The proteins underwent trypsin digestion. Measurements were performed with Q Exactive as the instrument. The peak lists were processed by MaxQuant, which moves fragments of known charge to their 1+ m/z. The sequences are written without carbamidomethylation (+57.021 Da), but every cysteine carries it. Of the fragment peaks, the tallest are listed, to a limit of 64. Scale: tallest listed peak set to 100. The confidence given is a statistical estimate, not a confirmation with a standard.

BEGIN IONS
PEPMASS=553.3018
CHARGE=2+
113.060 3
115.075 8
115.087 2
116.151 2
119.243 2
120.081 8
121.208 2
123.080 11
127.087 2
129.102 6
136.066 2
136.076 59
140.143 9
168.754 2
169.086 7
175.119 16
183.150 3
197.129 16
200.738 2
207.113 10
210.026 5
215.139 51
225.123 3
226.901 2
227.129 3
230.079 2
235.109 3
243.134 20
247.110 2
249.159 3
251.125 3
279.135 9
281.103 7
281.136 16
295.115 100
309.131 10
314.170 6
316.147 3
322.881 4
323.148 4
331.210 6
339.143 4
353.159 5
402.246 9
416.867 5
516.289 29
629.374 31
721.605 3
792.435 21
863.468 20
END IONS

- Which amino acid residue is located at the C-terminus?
  R (arginine).

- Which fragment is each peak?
  136.076 [imm(Y)], 175.119 [y1], 207.113 [internal AY-CO], 215.139 [a2], 225.123 [b2-H2O], 235.109 [internal AY], 243.134 [b2], 314.170 [b3], 331.210 [y3], 402.246 [y4], 516.289 [y5], 629.374 [y6], 792.435 [y7], 863.468 [y8]

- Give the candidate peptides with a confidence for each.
  ELAYLNAGVR
Confidence: 0.99
Also possible: -

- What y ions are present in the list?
  y1, y3, y4, y5, y6, y7 and y8.

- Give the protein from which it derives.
  DNA gyrase subunit B (SEB0035, Q8GIT7), residues 193 to 202 (shared; other genes: 1).

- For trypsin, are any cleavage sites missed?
  No, none.